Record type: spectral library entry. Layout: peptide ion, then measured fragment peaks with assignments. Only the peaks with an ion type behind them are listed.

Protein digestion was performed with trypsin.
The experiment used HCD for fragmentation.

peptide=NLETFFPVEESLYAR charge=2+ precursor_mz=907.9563
175.120 6 y1
183.113 4 internal SL-H2O
200.139 28 a2
201.123 23 internal SL
211.108 4 b2-NH3
228.134 28 b2
229.118 12 internal VE
249.124 7 internal TF
357.177 15 b3
358.164 6 internal VEE
440.216 13 b4-H2O
458.225 4 b4
532.275 5 y9^2
587.283 6 b5-H2O
605.297 4 b5
609.335 6 y5
738.381 5 y6
867.422 7 y7
966.486 5 y8
1063.543 100 y9
1210.611 37 y10
1357.681 20 y11
1458.724 26 y12
1587.762 10 y13
Confidence: very high, 99%

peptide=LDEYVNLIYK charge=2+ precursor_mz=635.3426
136.076 100 imm. Y
147.113 53 y1
199.181 23 internal LI-CO
201.124 57 a2
214.119 16 internal VN
227.176 14 internal LI
228.135 31 internal NL
229.118 75 b2
245.078 22 internal DE
310.179 35 y2
327.204 26 internal VNL
358.162 20 b3
423.263 14 y3
650.391 33 y5
749.462 44 y6
912.523 24 y7
1041.561 26 y8
1156.582 27 y9
Confidence: very high, 99%